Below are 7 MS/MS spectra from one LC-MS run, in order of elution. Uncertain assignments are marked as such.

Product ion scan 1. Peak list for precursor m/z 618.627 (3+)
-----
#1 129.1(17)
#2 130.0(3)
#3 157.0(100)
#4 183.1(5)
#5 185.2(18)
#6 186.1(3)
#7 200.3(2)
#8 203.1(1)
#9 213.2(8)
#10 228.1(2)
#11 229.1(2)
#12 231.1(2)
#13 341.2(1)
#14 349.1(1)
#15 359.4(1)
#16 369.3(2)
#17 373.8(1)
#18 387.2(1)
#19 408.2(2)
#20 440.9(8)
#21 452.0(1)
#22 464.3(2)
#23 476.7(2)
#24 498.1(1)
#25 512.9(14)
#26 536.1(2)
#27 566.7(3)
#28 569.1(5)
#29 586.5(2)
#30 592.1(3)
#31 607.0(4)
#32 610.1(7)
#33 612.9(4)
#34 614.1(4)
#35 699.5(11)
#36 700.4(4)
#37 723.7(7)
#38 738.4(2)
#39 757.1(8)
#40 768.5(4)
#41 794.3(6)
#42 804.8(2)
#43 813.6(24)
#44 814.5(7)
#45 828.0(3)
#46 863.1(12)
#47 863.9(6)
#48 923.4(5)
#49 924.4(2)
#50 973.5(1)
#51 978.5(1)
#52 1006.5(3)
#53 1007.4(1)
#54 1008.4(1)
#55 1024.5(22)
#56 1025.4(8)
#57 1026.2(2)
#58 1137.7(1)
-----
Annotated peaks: 440.9 is y(6)++, 607.0 is y(9)++, 699.5 is y(11)++, 757.1 is y(12)++, 813.6 is y(13)++, 863.1 is y(14)++, 569.1 is b(10)++, 157.0 is y(1)-H2O, 738.4 is b(7)-NH3
Call: KVLDANNCDYEQRER at M+1, 0.99
Calculated mass: 1851.8534 Da
Observed mass: 1852.859 Da (M+1 peak)

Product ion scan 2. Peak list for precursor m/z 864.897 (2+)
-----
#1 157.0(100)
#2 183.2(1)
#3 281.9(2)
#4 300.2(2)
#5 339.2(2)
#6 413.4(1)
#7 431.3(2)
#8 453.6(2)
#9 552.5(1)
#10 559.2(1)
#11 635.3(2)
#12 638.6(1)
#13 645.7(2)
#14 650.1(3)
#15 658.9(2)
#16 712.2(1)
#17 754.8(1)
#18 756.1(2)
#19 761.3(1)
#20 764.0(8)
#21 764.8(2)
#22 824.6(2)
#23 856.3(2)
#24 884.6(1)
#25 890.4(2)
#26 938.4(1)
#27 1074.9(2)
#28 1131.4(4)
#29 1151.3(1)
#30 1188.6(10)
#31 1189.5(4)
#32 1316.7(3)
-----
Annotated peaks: 431.3 is y(4), 1131.4 is y(11), 1188.6 is y(12), 1316.7 is y(13), 658.9 is y(13)++, 764.0 is y(15)++, 157.0 is y(1)-H2O, 1189.5 is y(12) iso1
Call: DSPLQGGGQQN(+0.98)SQAGQR, 0.75; alternatively DSPLQGGGQQNSQ(+0.98)AGQR, 0.05; alternatively DSPLQGGGQ(+0.98)QNSQAGQR, 0.05; alternatively DSPLQGGGQQ(+0.98)NSQAGQR, 0.05
The doubt is over which residue is modified.
Observed mass: 1727.779 Da

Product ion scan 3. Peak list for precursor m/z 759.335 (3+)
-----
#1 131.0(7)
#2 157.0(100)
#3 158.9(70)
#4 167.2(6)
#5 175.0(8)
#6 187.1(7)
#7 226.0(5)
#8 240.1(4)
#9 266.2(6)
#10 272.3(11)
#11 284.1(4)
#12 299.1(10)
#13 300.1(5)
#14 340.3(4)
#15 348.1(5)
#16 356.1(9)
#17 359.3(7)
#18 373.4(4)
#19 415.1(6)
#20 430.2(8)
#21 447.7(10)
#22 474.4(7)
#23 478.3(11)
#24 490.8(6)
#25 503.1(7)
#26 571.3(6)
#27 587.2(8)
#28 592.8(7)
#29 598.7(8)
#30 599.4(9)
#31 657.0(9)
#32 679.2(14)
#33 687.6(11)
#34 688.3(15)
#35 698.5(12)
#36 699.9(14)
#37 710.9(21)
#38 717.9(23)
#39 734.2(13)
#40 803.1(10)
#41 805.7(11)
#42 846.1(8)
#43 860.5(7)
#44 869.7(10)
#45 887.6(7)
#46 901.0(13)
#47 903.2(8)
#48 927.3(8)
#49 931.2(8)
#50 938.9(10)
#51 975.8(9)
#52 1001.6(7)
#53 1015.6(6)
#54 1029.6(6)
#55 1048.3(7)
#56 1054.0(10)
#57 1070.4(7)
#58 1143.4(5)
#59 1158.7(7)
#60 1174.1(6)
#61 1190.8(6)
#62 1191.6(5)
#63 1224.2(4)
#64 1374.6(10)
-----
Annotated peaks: 284.1 is y(2), 599.4 is y(5), 1374.6 is y(13), 687.6 is y(13)++, 846.1 is y(16)++, 938.9 is y(18)++, 158.9 is b(2), 272.3 is b(3), 266.2 is y(2)-H2O, 901.0 is y(17)-H2O++, 131.0 is a(2), 430.2 is a(5)
Call: SALEGQDSNPSSSN(+0.98)SSQDSLHK, 0.55; alternatively SALEGQDSN(+0.98)PSSSNSSQDSLHK, 0.10; alternatively SALEGQ(+0.98)DSNPSSSNSSQDSLHK, 0.05
The doubt is over which residue is modified.
Observed mass: 2274.983 Da

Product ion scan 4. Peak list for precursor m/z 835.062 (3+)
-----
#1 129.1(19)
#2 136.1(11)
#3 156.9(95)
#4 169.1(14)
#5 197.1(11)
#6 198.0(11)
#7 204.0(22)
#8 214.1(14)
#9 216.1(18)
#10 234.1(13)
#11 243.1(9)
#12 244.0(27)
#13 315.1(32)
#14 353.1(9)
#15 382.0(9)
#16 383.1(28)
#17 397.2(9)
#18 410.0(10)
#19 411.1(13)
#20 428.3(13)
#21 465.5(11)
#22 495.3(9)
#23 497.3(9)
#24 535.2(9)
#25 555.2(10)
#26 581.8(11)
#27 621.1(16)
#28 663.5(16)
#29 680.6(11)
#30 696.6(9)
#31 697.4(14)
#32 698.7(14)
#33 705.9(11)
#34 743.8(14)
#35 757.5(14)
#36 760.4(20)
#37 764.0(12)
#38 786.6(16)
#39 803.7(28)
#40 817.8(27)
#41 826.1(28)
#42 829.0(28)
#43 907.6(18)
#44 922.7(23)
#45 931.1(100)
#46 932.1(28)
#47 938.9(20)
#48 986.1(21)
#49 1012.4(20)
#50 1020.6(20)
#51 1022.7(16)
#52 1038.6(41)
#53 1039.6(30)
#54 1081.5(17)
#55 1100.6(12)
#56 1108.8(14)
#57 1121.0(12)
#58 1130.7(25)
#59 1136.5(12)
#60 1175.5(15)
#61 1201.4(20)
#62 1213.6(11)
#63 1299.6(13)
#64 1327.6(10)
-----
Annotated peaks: 204.0 is y(2), 535.2 is y(5), 495.3 is y(9)++, 1213.6 is y(11), 803.7 is y(15)++, 931.1 is y(18)++, 621.1 is y(18)+++, 1038.6 is y(20)++, 1130.7 is y(22)++, 244.0 is b(2), 315.1 is b(3), 428.3 is b(4), 129.1 is y(1)-H2O, 411.1 is b(4)-NH3, 216.1 is a(2), 786.6 is b(23)+++ or y(23)-H2O+++
Call: QN(+0.98)AISQPASGSTFSHHSMVSMLGK, 0.55; alternatively Q(+0.98)NAISQPASGSTFSHHSMVSMLGK, 0.45
The doubt is over which residue is modified.
Observed mass: 2502.164 Da

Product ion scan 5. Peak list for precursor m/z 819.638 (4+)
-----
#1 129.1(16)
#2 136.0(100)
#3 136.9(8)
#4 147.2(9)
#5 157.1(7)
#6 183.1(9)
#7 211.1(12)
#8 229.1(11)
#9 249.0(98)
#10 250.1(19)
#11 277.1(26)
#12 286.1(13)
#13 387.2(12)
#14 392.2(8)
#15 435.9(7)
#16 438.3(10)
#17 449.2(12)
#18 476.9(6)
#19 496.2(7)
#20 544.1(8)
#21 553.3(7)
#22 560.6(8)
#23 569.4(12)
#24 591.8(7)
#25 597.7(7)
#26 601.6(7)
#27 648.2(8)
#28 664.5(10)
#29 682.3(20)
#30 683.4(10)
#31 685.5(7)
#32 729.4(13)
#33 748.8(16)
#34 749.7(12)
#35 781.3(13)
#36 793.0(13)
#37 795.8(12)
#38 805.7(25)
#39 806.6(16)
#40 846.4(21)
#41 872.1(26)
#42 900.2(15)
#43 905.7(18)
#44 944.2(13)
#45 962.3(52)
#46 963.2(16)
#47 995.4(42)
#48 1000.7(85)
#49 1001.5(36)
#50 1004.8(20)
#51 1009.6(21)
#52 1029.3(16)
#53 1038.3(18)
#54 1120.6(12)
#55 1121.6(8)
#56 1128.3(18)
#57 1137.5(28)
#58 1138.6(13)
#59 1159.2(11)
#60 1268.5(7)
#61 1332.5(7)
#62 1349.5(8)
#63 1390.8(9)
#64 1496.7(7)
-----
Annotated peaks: 147.2 is y(1), 438.3 is y(3), 553.3 is y(4), 682.3 is y(5), 781.3 is y(6), 1009.6 is y(8), 1137.5 is y(9), 569.4 is y(9)++, 1268.5 is y(10), 1496.7 is y(12), 748.8 is y(12)++, 1128.3 is y(19)++, 872.1 is y(22)+++, 905.7 is y(23)+++, 962.3 is y(25)+++, 1000.7 is y(26)+++, 277.1 is b(2), 392.2 is b(3), 449.2 is b(4), 1004.8 is b(18)++, 129.1 is y(1)-H2O, 1120.6 is y(9)-NH3, 544.1 is b(5)-H2O, 995.4 is b(18)-H2O++, 249.0 is a(2), 136.0 is imm. Y, 683.4 is y(5) iso1, 1138.6 is y(9) iso1
Call: YLDGLTAER(+0.98)TSQNSELNNMQDLVEDYKK, 0.50; alternatively YLDGLTAERTSQN(+0.98)SELNNMQDLVEDYKK, 0.25; alternatively YLDGLTAERTSQ(+0.98)NSELNNMQDLVEDYKK, 0.10
The doubt is over which residue is modified.
Observed mass: 3274.523 Da

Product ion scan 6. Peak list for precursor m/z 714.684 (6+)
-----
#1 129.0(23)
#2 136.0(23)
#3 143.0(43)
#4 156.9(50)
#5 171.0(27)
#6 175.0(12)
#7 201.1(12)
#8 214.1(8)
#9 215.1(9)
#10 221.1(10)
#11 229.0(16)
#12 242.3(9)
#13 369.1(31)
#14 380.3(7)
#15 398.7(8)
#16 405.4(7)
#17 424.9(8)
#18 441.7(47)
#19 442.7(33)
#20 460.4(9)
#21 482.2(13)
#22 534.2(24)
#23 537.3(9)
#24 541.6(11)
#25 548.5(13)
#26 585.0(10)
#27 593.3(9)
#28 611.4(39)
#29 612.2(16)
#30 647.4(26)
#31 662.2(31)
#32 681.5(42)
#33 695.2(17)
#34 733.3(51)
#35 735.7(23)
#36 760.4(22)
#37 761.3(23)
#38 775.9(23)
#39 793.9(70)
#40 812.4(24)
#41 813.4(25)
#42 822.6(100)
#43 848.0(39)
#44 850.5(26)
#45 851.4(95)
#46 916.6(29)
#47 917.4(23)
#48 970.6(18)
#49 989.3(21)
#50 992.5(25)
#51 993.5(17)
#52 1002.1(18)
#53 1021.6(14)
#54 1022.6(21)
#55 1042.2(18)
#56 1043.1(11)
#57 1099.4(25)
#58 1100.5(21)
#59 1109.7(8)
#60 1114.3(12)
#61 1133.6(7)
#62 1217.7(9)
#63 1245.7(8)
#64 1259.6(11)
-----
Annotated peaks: 175.0 is y(1), 534.2 is y(4), 647.4 is y(5), 760.4 is y(6), 1217.7 is y(10), 380.3 is b(3), 812.4 is b(13)++, 992.5 is b(17)++, 1042.2 is b(18)++, 1099.4 is b(19)++, 733.3 is b(19)+++, 970.6 is b(26)+++, 1022.6 is b(28)+++, 215.1 is a(2)
Call: KNHEEEMRDLQNVSTGDVNVEMNAAPGVDLTQLLNNMR at M+1, 0.75; alternatively KNHEEEMRDLQNVSTGDVN(+0.98)VEMNAAPGVDLTQLLNNMR, 0.10
Either deamidation, or the instrument picked a heavier isotope.
Observed mass: 4282.060 Da (M+1 peak)

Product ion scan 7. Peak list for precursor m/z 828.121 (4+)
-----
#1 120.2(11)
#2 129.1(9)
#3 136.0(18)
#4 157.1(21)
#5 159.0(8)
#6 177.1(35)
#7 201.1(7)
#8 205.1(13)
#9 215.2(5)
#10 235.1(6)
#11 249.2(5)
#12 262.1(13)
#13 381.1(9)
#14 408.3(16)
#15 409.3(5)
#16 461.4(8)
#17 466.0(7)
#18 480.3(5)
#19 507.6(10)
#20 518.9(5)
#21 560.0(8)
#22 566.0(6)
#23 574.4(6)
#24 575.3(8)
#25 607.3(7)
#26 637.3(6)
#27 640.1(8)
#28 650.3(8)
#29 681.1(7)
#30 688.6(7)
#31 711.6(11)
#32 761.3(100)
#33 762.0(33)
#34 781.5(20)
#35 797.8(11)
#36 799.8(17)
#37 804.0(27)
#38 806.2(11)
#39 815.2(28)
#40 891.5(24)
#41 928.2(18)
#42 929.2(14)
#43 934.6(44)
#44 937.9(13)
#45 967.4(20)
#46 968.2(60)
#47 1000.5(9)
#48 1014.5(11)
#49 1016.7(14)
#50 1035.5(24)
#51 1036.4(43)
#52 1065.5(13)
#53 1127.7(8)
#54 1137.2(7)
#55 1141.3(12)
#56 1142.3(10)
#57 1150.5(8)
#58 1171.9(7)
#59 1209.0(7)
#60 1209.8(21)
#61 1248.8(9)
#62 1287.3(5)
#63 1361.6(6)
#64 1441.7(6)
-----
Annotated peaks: 607.3 is y(5), 461.4 is y(8)++, 1036.4 is y(9), 518.9 is y(9)++, 575.3 is y(10)++, 640.1 is y(11)++, 1441.7 is y(12), 806.2 is y(14)++, 1014.5 is y(18)++, 1141.3 is y(20)++, 761.3 is y(20)+++, 891.5 is y(23)+++, 1035.5 is y(27)+++, 205.1 is b(2), 262.1 is b(3), 637.3 is b(6), 1137.2 is b(20)++, 1287.3 is b(23)++, 157.1 is y(1)-H2O, 177.1 is a(2), 381.1 is a(4), 480.3 is a(5), 934.6 is b(17)++ or y(24)+++, 120.2 is imm. F, 136.0 is imm. Y
Call: GFGFVEFEDPRDADDAVYELDGKELCSER at M+1, 0.90
Calculated mass: 3307.4616 Da
Observed mass: 3308.455 Da (M+1 peak)

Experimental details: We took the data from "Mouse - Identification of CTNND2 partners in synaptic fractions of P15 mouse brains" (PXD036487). The sample was obtained from Mus musculus. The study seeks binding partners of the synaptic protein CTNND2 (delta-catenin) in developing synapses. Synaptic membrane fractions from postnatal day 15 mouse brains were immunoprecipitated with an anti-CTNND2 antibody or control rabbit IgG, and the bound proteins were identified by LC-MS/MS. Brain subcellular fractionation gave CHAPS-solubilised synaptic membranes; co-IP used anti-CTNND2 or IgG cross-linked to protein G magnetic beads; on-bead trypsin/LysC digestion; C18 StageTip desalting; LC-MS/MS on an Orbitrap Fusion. The protease here was trypsin. MS2 spectra: HCD, acquired on Orbitrap Fusion. Fragment m/z values are accurate only to about 0.5.